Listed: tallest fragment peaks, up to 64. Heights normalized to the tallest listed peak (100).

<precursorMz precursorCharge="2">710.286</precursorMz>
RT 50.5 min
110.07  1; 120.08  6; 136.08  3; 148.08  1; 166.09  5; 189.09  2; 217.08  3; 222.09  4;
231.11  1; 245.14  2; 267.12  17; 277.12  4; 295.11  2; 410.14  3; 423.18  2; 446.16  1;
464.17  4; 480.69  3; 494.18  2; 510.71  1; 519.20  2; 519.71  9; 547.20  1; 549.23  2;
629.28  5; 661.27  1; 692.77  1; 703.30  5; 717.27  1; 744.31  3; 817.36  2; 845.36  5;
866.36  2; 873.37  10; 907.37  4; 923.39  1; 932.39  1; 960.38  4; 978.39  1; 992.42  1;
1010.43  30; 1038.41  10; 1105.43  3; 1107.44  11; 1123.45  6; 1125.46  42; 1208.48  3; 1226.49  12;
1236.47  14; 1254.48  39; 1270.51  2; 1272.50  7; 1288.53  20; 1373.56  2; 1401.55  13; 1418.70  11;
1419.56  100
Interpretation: MYDHRYGDSEF (confidence 99%)
Formula: C62H82N16O21S | Matched intensity: 70% | Protein match: Heterogeneous nuclear ribonucleoprotein F (HNRNPF, P52597) | Measured neutral mass: 1418.557 Da
Annotation: 166.09 -> y1, 717.27 -> y6, 873.37 -> y7, 1010.43 -> y8, 1288.53 -> y10, 295.11 -> b2, 410.14 -> b3, 547.20 -> b4, 703.30 -> b5, 866.36 -> b6, 923.39 -> b7, 1038.41 -> b8, 519.71 -> b8++, 1254.48 -> b10, 148.08 -> y1-H2O, 277.12 -> y2-H2O, 992.42 -> y8-H2O, 1270.51 -> y10-H2O, 510.71 -> b8-H2O++, 1107.44 -> b9-H2O, 1236.47 -> b10-H2O, 267.12 -> a2, 519.20 -> a4, 1226.49 -> a10, 1419.56 -> prec, 189.09 -> int(SE-CO), 217.08 -> int(SE), 110.07 -> H immonium, 120.08 -> F immonium, 136.08 -> Y immonium

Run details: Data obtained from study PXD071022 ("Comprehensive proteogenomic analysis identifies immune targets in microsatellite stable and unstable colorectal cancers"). This sample is of Homo sapiens origin. Sample conditions: material: primary tumor tissue (sigmoid colon); clinical group: colon adenocarcinoma; extract: HLA class I peptides (W6/32 immunoprecipitation). Keep in mind that nobody digested this sample with a protease before measuring it. Source instrument: Orbitrap Ascend.